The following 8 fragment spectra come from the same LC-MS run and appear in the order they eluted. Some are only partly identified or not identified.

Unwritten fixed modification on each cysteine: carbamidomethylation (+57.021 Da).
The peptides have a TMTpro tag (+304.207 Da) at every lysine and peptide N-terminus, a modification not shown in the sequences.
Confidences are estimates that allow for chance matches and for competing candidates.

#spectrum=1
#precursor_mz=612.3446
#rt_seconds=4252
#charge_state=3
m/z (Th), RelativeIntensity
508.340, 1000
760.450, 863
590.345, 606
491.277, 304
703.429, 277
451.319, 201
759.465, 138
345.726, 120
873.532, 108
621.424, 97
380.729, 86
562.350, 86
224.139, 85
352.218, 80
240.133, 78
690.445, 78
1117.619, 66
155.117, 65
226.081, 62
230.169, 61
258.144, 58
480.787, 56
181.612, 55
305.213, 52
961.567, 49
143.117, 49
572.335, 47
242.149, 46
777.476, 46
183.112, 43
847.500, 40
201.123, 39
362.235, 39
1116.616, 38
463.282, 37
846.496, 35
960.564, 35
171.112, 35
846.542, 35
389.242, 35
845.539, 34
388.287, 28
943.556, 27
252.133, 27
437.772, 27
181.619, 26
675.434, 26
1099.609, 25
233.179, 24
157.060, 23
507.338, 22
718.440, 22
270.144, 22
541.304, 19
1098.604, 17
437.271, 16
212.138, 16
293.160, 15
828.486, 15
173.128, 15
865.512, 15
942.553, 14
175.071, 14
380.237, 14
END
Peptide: GEVLGLSSS(+79.97)LGK (fairly confident); or GEVLGLSS(+79.97)SLGK (doubtful)
These differ only in where the modification sits.
Precursor mass error: +1.2 ppm | Explained intensity: 78%
What each peak is (best match): 508.340 (y2), 760.450 (b5), 590.345 (b3), 491.277 (b2), 703.429 (b4), 451.319 (y1), 345.726 (y4-H3PO4++), 873.532 (b6), 621.424 (y3), 562.350 (a3), 240.133 (GLS-H2O internal), 690.445 (y4-H3PO4), 258.144 (GLS internal), 305.213 (whole tag), 143.117 (LG-CO internal), 572.335 (b3-H2O), 777.476 (y5-H3PO4), 183.112 (LS-H2O internal), 201.123 (LS internal), 362.235 (b1), 1116.616 (b9-H3PO4), 463.282 (a2), 960.564 (b7), 171.112 (LG internal), 846.542 (a6 iso1), 389.242 (y5-H3PO4++), 845.539 (a6), 675.434 (a4), 157.060 (SS-H2O internal), 173.128 (LS-CO internal), 942.553 (b7-H2O), 175.071 (SS internal)

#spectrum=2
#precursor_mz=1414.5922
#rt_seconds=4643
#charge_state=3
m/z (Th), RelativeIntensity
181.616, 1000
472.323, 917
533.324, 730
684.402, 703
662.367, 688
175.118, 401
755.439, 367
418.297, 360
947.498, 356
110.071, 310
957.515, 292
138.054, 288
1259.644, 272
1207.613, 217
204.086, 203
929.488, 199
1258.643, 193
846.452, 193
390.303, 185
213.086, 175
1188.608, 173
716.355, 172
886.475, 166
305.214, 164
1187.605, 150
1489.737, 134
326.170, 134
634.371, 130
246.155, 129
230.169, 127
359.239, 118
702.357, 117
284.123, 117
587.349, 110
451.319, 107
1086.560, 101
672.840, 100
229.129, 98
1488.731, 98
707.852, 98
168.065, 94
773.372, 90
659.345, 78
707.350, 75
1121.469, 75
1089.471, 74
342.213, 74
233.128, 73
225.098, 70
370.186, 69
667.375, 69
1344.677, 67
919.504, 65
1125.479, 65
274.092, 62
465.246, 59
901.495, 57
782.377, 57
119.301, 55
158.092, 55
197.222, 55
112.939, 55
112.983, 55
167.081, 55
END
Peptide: IDEPSTPYHSMM(+15.99)GDDEDACS(+79.97)DTEATEAMAPDILAR (doubtful); or IDEPSTPYHSM(+15.99)MGDDEDACS(+79.97)DTEATEAMAPDILAR (doubtful); or IDEPSTPYHS(+79.97)M(+15.99)MGDDEDACSDTEATEAMAPDILAR (doubtful)
These differ only in where the modification sits.
What each peak is (best match): 472.323 (y4), 533.324 (b2), 684.402 (y6), 662.367 (b3), 175.118 (y1), 755.439 (y7), 418.297 (b1), 947.498 (b6), 110.071 (immonium H), 957.515 (y9), 1259.644 (y12 iso1), 1207.613 (b8), 929.488 (b6-H2O), 1258.643 (y12), 846.452 (b5), 390.303 (a1), 213.086 (PD internal), 1188.608 (y11 iso1), 716.355 (b10++), 886.475 (y8), 305.214 (whole tag), 1187.605 (y11), 1489.737 (y14 iso1), 326.170 (PDI internal), 634.371 (a3), 246.155 (y2), 359.239 (y3), 284.123 (APD internal), 587.349 (y5), 1086.560 (y10), 672.840 (b9++), 229.129 (y2-NH3), 1488.731 (y14), 707.852 (b10-H2O++ iso1), 707.350 (b10-H2O++), 342.213 (y3-NH3), 225.098 (HS internal), 667.375 (y6-NH3), 1344.677 (b9), 919.504 (a6), 158.092 (y1-NH3)

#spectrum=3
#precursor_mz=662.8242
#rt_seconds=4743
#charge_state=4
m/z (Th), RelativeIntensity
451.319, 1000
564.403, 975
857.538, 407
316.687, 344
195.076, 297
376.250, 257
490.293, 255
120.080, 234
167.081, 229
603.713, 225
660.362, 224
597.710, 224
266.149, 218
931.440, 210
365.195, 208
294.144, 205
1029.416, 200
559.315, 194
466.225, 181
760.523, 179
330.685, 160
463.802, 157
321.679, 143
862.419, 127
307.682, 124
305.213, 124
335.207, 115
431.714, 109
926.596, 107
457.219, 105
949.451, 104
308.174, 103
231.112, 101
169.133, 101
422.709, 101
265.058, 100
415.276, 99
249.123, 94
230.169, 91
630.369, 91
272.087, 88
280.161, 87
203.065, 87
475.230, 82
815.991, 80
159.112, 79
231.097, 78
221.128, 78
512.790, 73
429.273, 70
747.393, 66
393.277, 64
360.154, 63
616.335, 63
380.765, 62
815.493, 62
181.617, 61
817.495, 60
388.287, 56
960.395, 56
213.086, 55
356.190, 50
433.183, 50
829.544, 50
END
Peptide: ANS(+79.97)TSDSVFTETPS(+79.97)PVLK (fairly confident)
Precursor mass error: -0.1 ppm | Explained intensity: 51%
What each peak is: 451.319 (y1), 564.403 (y2), 376.250 (b1), 490.293 (b2), 120.080 (immonium F), 660.362 (b4-H3PO4), 1029.416 (b7-H2O), 559.315 (b3-H3PO4), 760.523 (y4), 463.802 (y6-H3PO4++), 862.419 (b6-H3PO4), 305.213 (whole tag), 926.596 (y6-H3PO4), 949.451 (b7-H3PO4), 231.112 (FT-H2O internal), 265.058 (PS(+79.97) internal), 415.276 (y5-H3PO4++), 249.123 (FT internal), 203.065 (SD internal), 231.097 (TE internal), 221.128 (FT-CO internal), 512.790 (y6++), 747.393 (b5-H3PO4), 380.765 (y4++), 960.395 (b6), 213.086 (TE-H2O internal), 829.544 (y5-H3PO4)

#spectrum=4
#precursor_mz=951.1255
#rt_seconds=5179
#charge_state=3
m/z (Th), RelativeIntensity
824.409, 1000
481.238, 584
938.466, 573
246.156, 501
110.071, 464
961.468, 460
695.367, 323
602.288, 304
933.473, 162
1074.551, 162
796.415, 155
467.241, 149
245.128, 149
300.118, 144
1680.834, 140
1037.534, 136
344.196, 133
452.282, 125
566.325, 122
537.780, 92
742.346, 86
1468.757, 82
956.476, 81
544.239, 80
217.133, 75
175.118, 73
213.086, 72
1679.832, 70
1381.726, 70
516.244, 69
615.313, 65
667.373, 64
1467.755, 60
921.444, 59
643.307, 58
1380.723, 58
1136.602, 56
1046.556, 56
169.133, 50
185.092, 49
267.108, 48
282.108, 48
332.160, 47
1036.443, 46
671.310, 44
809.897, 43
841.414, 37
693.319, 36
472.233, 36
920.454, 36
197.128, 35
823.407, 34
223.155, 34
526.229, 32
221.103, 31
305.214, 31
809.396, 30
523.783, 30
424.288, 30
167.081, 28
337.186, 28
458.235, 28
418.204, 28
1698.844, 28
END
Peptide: FNEEHIPDSPFVVPVAS(+79.97)PSGDAR (confident)
Precursor mass error: -0.1 ppm | Explained intensity: 91%
What each peak is: 824.409 (b4), 481.238 (b5++), 938.466 (y10-H3PO4), 246.156 (y2), 110.071 (immonium H), 961.468 (b5), 695.367 (b3), 602.288 (y6), 933.473 (a5), 1074.551 (b6), 796.415 (a4), 245.128 (PF internal), 300.118 (PDS internal), 1680.834 (y17-H3PO4 iso1), 1037.534 (y11-H3PO4), 344.196 (PFV internal), 452.282 (b1), 566.325 (b2), 537.780 (b6++), 742.346 (y8-H3PO4), 1468.757 (y15-H3PO4 iso1), 544.239 (PDSPF internal), 217.133 (PF-CO internal), 175.118 (y1), 213.086 (PD internal), 1679.832 (y17-H3PO4), 1381.726 (y14-H3PO4 iso1), 667.373 (a3), 1467.755 (y15-H3PO4), 643.307 (PDSPFV internal), 1380.723 (y14-H3PO4), 1136.602 (y12-H3PO4), 1046.556 (a6), 169.133 (VP-CO internal), 185.092 (SP internal), 267.108 (EH internal), 282.108 (PDS-H2O internal), 332.160 (SPF internal), 1036.443 (y10), 671.310 (y7-H3PO4), 809.897 (b11++ iso1), 841.414 (y9-H3PO4), 472.233 (b5-H2O++), 197.128 (VP internal), 305.214 (whole tag), 809.396 (b11++), 424.288 (a1), 167.081 (SP-H2O internal), 418.204 (y4), 1698.844 (b12-H2O)

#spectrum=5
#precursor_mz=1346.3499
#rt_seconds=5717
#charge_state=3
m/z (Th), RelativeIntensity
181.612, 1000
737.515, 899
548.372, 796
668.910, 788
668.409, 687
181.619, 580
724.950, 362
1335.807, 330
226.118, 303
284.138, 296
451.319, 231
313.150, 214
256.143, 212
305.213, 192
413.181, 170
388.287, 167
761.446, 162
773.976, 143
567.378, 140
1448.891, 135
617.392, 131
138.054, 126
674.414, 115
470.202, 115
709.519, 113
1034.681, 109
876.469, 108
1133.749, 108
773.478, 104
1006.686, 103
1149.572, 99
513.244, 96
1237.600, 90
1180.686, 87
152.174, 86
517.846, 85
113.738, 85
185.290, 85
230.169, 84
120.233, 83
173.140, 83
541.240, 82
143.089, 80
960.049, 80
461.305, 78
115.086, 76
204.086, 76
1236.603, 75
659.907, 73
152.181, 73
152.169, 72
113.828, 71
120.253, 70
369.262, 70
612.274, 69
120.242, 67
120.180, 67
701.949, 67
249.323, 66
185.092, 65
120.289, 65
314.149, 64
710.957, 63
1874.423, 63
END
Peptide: KPSLVSDLPWEGAAPQSPSFSGSEDSGS(+79.97)PK (confident)
Precursor mass error: -0.2 ppm | Explained intensity: 67%
What each peak is: 737.515 (b1), 548.372 (y2), 668.910 (b7++ iso1), 668.409 (b7++), 724.950 (b8++), 1335.807 (b7), 226.118 (PQ internal), 284.138 (PW internal), 451.319 (y1), 313.150 (PQS internal), 256.143 (PW-CO internal), 305.213 (whole tag), 413.181 (PWE internal), 761.446 (y5-H3PO4), 773.976 (b9++ iso1), 567.378 (b5++), 1448.891 (b8), 617.392 (y3-H3PO4), 674.414 (y4-H3PO4), 470.202 (PWEG internal), 709.519 (a1), 1034.681 (b4), 876.469 (y6-H3PO4), 1133.749 (b5), 773.478 (b9++), 1006.686 (a4), 1149.572 (y9-H3PO4), 1237.600 (y10-H3PO4 iso1), 517.846 (b4++), 541.240 (PWEGA internal), 461.305 (b3++), 1236.603 (y10-H3PO4), 369.262 (b1++), 612.274 (PWEGAA internal), 185.092 (PS internal)

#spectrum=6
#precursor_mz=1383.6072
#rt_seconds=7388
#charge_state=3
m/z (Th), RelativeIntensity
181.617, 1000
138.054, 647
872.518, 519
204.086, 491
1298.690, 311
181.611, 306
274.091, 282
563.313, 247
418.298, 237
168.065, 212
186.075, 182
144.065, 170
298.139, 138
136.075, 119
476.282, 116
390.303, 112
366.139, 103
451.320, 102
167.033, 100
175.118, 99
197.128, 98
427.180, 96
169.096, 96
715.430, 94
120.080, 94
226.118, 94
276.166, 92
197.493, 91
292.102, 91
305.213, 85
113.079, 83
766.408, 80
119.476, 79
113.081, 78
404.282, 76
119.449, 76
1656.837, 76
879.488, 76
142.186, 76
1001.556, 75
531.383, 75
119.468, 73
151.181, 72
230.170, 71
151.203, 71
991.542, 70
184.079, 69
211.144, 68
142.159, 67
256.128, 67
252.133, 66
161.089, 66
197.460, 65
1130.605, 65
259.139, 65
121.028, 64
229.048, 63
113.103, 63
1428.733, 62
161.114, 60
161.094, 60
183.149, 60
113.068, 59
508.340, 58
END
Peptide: LIS(+79.97)DFEDT(+79.97)DGEGGAYTDNELDEPAEEPLVSSITR (tentative); or LIS(+79.97)DFEDTDGEGGAY(+79.97)TDNELDEPAEEPLVSSITR (doubtful); or LIS(+79.97)DFEDTDGEGGAYT(+79.97)DNELDEPAEEPLVSSITR (doubtful)
These differ only in where the modification sits.
What each peak is (best match): 872.518 (y8), 1298.690 (y12), 563.313 (y5), 418.298 (b1), 298.139 (EPA internal), 136.075 (immonium Y), 476.282 (y4), 390.303 (a1), 175.118 (y1), 427.180 (EPAE internal), 715.430 (b4-H3PO4), 120.080 (immonium F), 276.166 (y2), 305.213 (whole tag), 1001.556 (y9), 531.383 (b2), 991.542 (b6-H3PO4), 1130.605 (y10), 259.139 (y2-NH3)

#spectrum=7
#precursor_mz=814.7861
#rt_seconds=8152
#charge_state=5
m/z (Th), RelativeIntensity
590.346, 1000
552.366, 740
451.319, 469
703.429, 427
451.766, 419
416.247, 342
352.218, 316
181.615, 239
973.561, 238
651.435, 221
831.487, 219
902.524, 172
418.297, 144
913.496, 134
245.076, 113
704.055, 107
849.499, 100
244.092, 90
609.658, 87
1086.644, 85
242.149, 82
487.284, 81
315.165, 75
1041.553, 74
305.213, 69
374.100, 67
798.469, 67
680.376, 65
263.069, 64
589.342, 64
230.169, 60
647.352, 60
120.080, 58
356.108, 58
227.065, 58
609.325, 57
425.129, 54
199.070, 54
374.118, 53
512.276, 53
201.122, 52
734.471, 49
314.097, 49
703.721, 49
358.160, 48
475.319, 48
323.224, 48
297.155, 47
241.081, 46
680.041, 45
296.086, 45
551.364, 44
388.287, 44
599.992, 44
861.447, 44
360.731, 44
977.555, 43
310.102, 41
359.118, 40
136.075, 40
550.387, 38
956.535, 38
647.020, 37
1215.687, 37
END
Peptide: IGDLQAAIEDEMESDENEDLINS(+79.97)LQDM(+15.99)VTK (tentative); or IGDLQAAIEDEMES(+79.97)DENEDLINSLQDM(+15.99)VTK (tentative)
These differ only in where the modification sits.
What each peak is (best match): 590.346 (b3), 552.366 (y2), 451.319 (y1), 703.429 (b4), 973.561 (b7), 651.435 (y3), 831.487 (b5), 902.524 (b6), 418.297 (b1), 913.496 (y5), 245.076 (ED internal), 849.499 (y5-CH4SO), 244.092 (EN internal), 1086.644 (b8), 242.149 (LQ internal), 1041.553 (y6), 305.213 (whole tag), 798.469 (y4), 263.069 (DM(+15.99) internal), 356.108 (EDE-H2O internal), 227.065 (ED-H2O internal), 374.118 (EDE internal), 512.276 (y6-H2O++), 201.122 (VT internal), 734.471 (y4-CH4SO), 358.160 (IED internal), 475.319 (b2), 977.555 (y6-CH4SO), 359.118 (DEN internal), 956.535 (b7-NH3), 1215.687 (b9)

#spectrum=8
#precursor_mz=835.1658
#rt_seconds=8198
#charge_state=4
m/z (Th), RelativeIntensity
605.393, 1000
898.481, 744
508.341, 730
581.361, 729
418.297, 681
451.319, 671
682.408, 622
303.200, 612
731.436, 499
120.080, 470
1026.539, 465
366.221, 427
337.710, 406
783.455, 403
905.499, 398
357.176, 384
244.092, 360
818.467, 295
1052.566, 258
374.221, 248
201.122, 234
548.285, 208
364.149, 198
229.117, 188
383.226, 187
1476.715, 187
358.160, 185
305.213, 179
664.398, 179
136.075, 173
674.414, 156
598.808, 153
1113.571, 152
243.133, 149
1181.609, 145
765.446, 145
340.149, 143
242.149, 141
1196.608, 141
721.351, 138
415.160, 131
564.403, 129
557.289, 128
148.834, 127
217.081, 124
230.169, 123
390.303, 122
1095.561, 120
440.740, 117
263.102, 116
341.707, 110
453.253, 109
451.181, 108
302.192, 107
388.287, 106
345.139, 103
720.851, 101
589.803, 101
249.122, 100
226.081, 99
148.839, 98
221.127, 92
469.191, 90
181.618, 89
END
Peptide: LYTTDQSTFDILQDLEFSSGS(+79.97)PGK (confident)
Precursor mass error: +1.2 ppm | Explained intensity: 84%
What each peak is: 605.393 (y3), 898.481 (b5), 508.341 (y2), 581.361 (b2), 418.297 (b1), 451.319 (y1), 682.408 (b3), 303.200 (y3++), 731.436 (y5-H3PO4), 120.080 (immonium F), 1026.539 (b6), 366.221 (y5-H3PO4++), 337.710 (y4-H3PO4++), 783.455 (b4), 905.499 (y7-H3PO4), 357.176 (LQD internal), 244.092 (DQ internal), 818.467 (y6-H3PO4), 1052.566 (y8-H3PO4), 201.122 (DI-CO internal), 364.149 (TFD internal), 229.117 (DI internal), 1476.715 (b10), 358.160 (DLE internal), 305.213 (whole tag), 664.398 (b3-H2O), 136.075 (immonium Y), 674.414 (y4-H3PO4), 1113.571 (b7), 243.133 (LE internal), 1181.609 (y9-H3PO4), 765.446 (b4-H2O), 340.149 (DLE-H2O internal), 242.149 (LQ internal), 1196.608 (b8-H2O), 217.081 (TD internal), 390.303 (a1), 1095.561 (b7-H2O), 263.102 (FD internal), 453.253 (y7-H3PO4++), 451.181 (STFD internal), 345.139 (TDQ internal), 249.122 (TF internal), 221.127 (TF-CO internal)

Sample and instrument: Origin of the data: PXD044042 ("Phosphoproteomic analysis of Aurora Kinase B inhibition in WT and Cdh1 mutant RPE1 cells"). Species of origin: Homo sapiens. The study asks how inhibition of Aurora kinase B with barasertib changes protein phosphorylation in wild-type and Cdh1 mutant RPE1 cells. Conditions were multiplexed with TMT16 labelling, and phosphopeptides were enriched and analysed; both runs hold the pooled labelled mix. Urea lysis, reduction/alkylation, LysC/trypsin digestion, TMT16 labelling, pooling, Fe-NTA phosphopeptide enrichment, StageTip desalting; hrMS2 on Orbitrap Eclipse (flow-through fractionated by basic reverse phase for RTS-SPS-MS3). Conditions of this sample: strain: RPE1; material: cells; tmt mix: wild type and Cdh1 mutant, barasertib and untreated. Peptides were produced with trypsin as the protease. Spectra were acquired by HCD fragmentation; the instrument was Orbitrap Eclipse.